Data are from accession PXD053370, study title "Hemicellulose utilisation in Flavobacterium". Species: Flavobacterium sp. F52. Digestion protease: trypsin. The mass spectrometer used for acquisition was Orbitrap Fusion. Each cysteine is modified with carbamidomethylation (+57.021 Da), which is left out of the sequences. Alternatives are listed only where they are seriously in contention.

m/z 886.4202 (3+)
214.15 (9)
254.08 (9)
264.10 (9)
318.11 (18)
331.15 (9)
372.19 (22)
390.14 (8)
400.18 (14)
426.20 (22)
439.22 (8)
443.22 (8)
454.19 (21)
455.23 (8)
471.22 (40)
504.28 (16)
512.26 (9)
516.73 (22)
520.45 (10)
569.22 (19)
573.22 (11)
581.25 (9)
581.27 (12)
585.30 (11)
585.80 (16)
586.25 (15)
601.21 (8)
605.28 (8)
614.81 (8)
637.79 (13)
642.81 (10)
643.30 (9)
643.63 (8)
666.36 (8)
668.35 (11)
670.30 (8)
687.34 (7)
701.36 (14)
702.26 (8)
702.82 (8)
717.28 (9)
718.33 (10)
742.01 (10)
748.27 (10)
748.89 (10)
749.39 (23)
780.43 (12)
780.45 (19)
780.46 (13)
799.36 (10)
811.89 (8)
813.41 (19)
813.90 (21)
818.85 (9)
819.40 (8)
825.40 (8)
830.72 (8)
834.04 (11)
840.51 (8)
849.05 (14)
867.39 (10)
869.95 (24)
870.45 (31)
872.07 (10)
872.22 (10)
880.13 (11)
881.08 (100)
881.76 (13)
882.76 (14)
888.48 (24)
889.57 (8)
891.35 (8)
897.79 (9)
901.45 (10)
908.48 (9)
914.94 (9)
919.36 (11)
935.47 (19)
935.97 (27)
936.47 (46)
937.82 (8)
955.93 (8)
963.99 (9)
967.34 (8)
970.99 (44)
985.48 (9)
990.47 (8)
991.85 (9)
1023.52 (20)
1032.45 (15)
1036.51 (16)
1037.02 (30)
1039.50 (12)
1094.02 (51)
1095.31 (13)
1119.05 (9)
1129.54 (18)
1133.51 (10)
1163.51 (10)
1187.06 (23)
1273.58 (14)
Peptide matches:
1) LGDNADMAMIELVDFNELYNGGKK: 70%
2) LGDNADMAMIELVDFNEIYNGGKK: 25%
Mass alone cannot separate the I and L versions.
Precursor neutral mass: 2656.239 Da
Fragment ions (best match): {"y19++": 1094.02, "y16++ iso2": 936.47, "y17++": 970.99, "b5": 471.22, "y18++ iso1": 1037.02, "y16++ iso1": 935.97, "y15++": 869.95, "a4": 372.19, "b5-NH3": 454.19, "y16++": 935.47, "b6-NH3": 569.22, "y14++": 813.41, "y20++": 1129.54, "int ADM": 318.11, "y18++": 1036.51, "b6": 586.25, "b10": 1032.45, "b4": 400.18, "b9": 919.36, "y10++": 585.30, "y11++": 642.81, "y13++": 748.89, "y8": 908.48, "b7": 717.28, "a5": 443.22, "y6": 666.36}